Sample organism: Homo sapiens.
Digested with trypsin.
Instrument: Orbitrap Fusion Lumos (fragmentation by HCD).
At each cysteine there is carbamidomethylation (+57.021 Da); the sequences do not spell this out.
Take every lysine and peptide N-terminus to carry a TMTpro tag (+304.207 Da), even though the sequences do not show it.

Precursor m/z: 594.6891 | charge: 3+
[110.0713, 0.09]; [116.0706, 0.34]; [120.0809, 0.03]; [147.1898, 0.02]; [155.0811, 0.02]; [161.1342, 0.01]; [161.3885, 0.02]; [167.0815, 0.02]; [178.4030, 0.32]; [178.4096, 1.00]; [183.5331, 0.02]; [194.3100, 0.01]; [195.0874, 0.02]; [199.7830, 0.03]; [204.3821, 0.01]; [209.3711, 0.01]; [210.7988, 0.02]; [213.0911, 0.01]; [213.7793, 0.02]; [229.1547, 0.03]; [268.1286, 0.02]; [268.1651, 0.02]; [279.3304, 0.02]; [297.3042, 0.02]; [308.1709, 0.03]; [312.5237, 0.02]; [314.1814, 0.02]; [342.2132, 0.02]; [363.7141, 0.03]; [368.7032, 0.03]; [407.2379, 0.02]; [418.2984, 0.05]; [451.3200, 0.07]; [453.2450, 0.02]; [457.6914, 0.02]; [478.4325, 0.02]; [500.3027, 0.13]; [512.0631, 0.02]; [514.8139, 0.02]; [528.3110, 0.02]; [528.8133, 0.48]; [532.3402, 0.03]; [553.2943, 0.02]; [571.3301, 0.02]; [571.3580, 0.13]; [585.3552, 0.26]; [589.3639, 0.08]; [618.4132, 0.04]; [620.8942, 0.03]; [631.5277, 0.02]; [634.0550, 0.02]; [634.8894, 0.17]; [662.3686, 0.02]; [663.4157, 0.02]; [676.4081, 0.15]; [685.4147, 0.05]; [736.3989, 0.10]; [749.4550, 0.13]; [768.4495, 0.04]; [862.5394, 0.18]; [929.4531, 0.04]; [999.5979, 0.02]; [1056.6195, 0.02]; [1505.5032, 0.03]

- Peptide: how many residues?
  Residue count: 14.

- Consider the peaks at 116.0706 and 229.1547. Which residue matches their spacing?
  The residue mass of leucine or isoleucine (L/I) is 113.0841, which matches the gap of 113.0841.

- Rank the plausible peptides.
  LSLMLHGLVTPSLP
ID confidence: confident

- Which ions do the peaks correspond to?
  y1+: 116.0706
y2+: 229.1547
b1+: 418.2984
b3+: 618.4132
b4+: 749.4550
b5+: 862.5394
b6+: 999.5979
b6++: 500.3027
b7+: 1056.6195
b7++: 528.8133
b8++: 585.3552
b9++: 634.8894
b10++: 685.4147
b10-H2O++: 676.4081
b12-H2O++: 768.4495
HG internal: 195.0874
LHG internal: 308.1709
HGLV internal: 407.2379
imm H: 110.0713

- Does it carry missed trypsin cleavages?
  None were missed.

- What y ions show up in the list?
  y1 and y2.

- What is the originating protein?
  Enhancer of mRNA-decapping protein 4 (EDC4, Q6P2E9), residues 1388 to 1401.

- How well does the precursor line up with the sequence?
  The error is +0.5 ppm relative to the theoretical m/z of 594.6888.